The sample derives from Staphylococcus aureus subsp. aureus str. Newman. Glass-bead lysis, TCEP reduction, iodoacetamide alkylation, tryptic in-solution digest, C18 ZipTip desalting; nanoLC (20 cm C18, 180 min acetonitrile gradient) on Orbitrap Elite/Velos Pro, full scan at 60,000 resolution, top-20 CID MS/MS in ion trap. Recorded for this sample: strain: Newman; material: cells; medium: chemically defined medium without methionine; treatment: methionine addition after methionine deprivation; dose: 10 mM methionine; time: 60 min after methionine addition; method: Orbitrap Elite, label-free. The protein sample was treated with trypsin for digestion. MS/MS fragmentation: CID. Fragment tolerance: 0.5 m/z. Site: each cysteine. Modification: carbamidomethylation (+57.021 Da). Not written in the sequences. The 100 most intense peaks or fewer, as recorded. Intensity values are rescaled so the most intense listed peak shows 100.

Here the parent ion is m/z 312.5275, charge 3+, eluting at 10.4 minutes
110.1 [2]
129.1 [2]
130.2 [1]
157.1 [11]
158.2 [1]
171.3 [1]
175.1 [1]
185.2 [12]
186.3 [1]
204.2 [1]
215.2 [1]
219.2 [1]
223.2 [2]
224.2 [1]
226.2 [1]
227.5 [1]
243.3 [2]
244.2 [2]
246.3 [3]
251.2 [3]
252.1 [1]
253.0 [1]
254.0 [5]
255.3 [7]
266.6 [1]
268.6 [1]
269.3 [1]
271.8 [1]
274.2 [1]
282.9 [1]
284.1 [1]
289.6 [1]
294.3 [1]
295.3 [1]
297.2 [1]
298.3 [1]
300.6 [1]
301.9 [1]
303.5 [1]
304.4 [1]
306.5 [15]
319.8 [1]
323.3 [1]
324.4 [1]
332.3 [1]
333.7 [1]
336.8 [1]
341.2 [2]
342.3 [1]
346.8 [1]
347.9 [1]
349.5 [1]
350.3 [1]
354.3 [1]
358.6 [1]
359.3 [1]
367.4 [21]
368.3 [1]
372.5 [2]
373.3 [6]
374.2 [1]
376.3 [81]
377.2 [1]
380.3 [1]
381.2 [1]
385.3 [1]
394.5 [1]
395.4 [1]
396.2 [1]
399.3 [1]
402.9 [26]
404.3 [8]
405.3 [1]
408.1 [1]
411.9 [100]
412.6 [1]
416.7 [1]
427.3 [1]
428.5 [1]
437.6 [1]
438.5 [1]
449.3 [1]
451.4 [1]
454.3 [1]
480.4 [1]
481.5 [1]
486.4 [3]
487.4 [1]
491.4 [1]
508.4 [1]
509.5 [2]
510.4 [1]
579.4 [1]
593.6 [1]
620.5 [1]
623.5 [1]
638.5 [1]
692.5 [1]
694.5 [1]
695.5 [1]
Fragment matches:
y(2) +PK	244.2
y(4)++ +HK	255.3
y(6)++ +LE	376.3
y(7)++ +A	411.9
b(2) +LA	185.2
y(1)-H2O	129.1
y(4)-H2O++	246.3
y(6)-H2O++	367.4
y(7)-H2O++	402.9
a(2)	157.1
parent-H2O+++	306.5
First choice: LALEHKPK [near certain]
Modifications: none
Elemental formula: C43H74N12O11
Intensity explained: 78%
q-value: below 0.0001
Protein match: Serine hydroxymethyltransferase (glyA, A6QIV7)
Position in protein: 158-165
Precursor neutral mass: 934.561 Da
Residues the ladder does not order: L3-E4, H5-K6, P7-K8